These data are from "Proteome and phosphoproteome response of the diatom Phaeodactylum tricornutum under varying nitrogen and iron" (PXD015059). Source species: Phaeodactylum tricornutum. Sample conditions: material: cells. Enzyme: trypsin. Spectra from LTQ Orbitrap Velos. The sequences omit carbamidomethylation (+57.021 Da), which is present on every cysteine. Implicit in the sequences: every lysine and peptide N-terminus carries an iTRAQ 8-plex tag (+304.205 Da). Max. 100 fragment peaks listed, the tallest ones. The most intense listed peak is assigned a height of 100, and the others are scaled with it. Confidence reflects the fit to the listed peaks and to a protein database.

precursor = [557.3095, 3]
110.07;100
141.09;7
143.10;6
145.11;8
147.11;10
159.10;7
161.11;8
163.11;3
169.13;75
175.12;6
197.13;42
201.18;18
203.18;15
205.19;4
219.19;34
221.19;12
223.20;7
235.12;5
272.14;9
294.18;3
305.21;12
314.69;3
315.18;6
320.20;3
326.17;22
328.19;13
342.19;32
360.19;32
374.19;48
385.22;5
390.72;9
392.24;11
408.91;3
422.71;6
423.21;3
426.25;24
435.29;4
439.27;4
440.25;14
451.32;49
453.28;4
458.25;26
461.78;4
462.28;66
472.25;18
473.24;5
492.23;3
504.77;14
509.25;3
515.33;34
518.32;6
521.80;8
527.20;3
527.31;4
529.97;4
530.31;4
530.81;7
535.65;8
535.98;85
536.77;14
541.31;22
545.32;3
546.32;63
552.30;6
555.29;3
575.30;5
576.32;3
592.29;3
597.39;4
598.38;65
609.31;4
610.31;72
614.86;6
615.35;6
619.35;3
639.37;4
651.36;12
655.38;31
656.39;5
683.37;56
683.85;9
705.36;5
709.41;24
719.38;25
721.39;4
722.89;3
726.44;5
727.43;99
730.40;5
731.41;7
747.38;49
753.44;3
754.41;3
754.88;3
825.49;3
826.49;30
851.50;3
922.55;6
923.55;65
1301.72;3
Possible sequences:
1. SAM[Oxidation]HPVEFK, almost certain
Modifications: oxidation on M3 | Monoisotopic mass: 1668.9119 Da | Precursor mass error: -3.1 ppm | Explained intensity: 65% | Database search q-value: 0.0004 | Protein match: Cell division cycle protein 48 (hCdc48, B5Y3R0)
Peak annotations: imm. H 110.07, y3 727.43, p-CH4SO+++ 535.98, int PV-CO 169.13, b3 610.31, y5++ 462.28, y5 923.55, y2 598.38, b3-CH4SO 546.32, b4-CH4SO 683.37, b4 747.38, y1 451.32, b4++ 374.19, int PV 197.13, y4 826.49, a4 719.38, y3-H2O 709.41, int PVE 326.17, b6++ 472.25, b7++ 536.77, cleaved tag 305.21, b1 392.24, y6-H2O++ 521.80, y6++ 530.81, b5++ 422.71, int HP 235.12, a2 435.29